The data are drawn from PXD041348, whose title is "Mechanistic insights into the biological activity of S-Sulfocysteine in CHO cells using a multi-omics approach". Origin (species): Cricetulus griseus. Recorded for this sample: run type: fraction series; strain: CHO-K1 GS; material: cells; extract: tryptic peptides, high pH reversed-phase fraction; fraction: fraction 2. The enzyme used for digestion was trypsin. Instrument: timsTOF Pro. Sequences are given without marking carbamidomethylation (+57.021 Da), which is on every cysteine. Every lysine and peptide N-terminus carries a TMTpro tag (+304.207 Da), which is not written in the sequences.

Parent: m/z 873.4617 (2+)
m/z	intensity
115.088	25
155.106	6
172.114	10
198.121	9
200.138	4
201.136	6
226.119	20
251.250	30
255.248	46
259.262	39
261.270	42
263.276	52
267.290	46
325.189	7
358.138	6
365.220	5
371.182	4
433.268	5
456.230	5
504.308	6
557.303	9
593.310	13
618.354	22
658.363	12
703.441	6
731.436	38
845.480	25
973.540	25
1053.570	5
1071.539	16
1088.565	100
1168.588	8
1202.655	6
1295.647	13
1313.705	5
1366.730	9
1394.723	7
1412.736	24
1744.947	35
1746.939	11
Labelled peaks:
  1088.565 b(8)
  731.436 b(5)
  973.540 b(7)
  845.480 b(6)
  1412.736 b(11)
  618.354 b(4)
  1071.539 b(8)-NH3
  658.363 y(6)
  1168.588 b(9)-NH3
  1394.723 b(11)-H2O
  325.189 int. PQV
  504.308 b(3)
  358.138 int. NQD
  703.441 a(5)
  433.268 b(2)
  456.230 int. PQVM
Plausible peptides:
  GAANINQDPQVMLA [99%]
Chemical formula: C68[13C]7H125N19[15N]2O24S | Error: -0.8 ppm | Share of listed intensity explained: 41% | Cleavages seen: 8 of 13 | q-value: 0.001 | Observed mass: 1744.909 Da | Stretches of unproven order: G1-A2, P9-V11, M12-A14